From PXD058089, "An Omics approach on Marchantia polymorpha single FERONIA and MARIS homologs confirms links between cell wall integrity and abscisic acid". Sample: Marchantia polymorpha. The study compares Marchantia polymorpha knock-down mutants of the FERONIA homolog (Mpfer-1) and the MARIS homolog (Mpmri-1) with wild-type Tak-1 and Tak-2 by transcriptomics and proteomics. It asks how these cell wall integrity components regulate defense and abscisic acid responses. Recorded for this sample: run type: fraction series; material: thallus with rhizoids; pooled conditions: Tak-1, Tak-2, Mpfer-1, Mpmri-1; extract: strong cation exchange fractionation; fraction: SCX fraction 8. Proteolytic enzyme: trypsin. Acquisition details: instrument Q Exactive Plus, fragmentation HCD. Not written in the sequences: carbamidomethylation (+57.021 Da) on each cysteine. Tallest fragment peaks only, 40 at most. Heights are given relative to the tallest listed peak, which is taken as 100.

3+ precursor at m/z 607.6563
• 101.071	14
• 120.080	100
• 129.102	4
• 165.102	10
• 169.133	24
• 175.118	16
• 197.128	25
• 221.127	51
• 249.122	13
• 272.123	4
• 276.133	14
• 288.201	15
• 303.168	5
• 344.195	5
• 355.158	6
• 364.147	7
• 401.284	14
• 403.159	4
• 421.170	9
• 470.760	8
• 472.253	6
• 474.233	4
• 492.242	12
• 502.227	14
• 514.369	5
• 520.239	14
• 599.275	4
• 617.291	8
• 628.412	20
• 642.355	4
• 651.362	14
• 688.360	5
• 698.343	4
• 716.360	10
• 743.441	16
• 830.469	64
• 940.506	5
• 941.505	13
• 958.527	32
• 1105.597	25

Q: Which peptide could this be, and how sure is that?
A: {"TFDGVPVFQSDNLILR": "almost certain"}

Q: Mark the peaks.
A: 175.118 -> y1 +R, 288.201 -> y2 +L, 401.284 -> y3 +I, 514.369 -> y4 +L, 628.412 -> y5 +N, 743.441 -> y6 +D, 830.469 -> y7 +S, 958.527 -> y8 +Q, 1105.597 -> y9 +F, 651.362 -> y11++ +PV, 249.122 -> b2 +TF, 364.147 -> b3 +D, 421.170 -> b4 +G, 520.239 -> b5 +V, 617.291 -> b6 +P, 716.360 -> b7 +V, 941.505 -> y8-NH3, 470.760 -> y8-H2O++, 642.355 -> y11-H2O++, 403.159 -> b4-H2O, 502.227 -> b5-H2O, 599.275 -> b6-H2O, 698.343 -> b7-H2O, 221.127 -> a2, 492.242 -> a5, 688.360 -> a7, 169.133 -> internal VP-CO, 197.128 -> internal VP, 272.123 -> internal DGV, 276.133 -> internal FQ, 344.195 -> internal PVF, 472.253 -> internal PVFQ, 101.071 -> immonium Q, 120.080 -> immonium F